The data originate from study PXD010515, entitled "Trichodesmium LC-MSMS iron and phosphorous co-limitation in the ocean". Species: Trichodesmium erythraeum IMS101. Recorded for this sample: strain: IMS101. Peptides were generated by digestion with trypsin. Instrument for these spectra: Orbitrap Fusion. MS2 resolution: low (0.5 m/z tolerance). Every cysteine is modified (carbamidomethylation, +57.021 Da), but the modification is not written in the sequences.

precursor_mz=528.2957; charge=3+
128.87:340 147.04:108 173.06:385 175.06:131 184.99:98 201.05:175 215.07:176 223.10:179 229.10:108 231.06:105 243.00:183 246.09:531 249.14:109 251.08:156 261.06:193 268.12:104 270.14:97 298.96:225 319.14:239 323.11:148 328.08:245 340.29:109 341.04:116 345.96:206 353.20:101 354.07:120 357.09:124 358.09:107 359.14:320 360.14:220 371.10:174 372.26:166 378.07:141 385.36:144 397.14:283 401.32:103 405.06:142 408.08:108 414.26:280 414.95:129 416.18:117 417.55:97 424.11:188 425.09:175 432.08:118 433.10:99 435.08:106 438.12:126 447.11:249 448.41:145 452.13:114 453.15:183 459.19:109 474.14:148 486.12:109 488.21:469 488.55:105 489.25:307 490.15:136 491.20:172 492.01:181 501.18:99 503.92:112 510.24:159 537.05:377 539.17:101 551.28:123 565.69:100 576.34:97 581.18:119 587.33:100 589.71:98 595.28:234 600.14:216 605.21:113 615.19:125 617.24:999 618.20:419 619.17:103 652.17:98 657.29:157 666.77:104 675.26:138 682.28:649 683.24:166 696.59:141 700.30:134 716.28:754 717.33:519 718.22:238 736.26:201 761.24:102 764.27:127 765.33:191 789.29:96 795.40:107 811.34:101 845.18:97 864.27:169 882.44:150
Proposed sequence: IEIPFTSISYLTAK (99%)
PTMs: none
Formula: C75H119N15O22
Calculated mass: 1581.8654 Da
Error: -0.1 ppm
Matched intensity: 14%
Protein: Peptidase S9, prolyl oligopeptidase active site region (Tery_1371, Q115Z2)
Measured neutral mass: 1581.865 Da
Residues the ladder does not order: I1-E2, I3-P4, T12-A13
Interpreted peaks:
- y1, 147.04
- a2, 215.07
- b2, 243.00
- y3, 319.14
- y4, 432.08
- b4, 453.15
- b10²⁺, 576.34
- y5, 595.28
- b5, 600.14
- y6, 682.28
- y6 isotope, 683.24
- y7, 795.40
- y8, 882.44